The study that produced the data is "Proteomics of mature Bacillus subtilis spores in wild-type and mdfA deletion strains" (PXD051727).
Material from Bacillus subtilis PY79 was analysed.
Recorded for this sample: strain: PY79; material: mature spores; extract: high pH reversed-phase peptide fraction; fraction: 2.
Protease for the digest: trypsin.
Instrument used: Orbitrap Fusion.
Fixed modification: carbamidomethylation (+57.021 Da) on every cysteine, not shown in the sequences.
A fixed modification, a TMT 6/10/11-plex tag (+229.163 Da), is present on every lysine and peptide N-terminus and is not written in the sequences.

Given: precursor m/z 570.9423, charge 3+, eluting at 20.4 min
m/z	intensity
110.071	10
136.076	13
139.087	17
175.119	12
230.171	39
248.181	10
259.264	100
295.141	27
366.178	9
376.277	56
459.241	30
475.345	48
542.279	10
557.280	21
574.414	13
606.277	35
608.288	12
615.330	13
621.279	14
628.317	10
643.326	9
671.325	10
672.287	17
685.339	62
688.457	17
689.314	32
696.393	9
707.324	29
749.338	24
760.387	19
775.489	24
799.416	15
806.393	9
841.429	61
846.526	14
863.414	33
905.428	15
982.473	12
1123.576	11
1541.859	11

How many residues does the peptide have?
Peptide length = 14 residues.

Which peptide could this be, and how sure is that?
* DNM(ox)TVGVGAGQM(ox)NR | near certain, 99%

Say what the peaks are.
m/z 175.119: y1
m/z 230.171: whole tag
m/z 459.241: b2
m/z 542.279: b3-CH4SO
m/z 557.280: y5-CH4SO
m/z 606.277: b3
m/z 621.279: y5
m/z 628.317: y6-CH4SO
m/z 643.326: b4-CH4SO
m/z 685.339: y7-CH4SO
m/z 689.314: b4-H2O
m/z 707.324: b4
m/z 749.338: y7
m/z 799.416: b6-CH4SO
m/z 806.393: b5
m/z 841.429: y9-CH4SO
m/z 863.414: b6
m/z 905.428: y9

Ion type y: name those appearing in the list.
y1, y5, y7 and y9.

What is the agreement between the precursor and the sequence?
The calculated value is m/z 570.9415, and the resulting error is +1.3 ppm.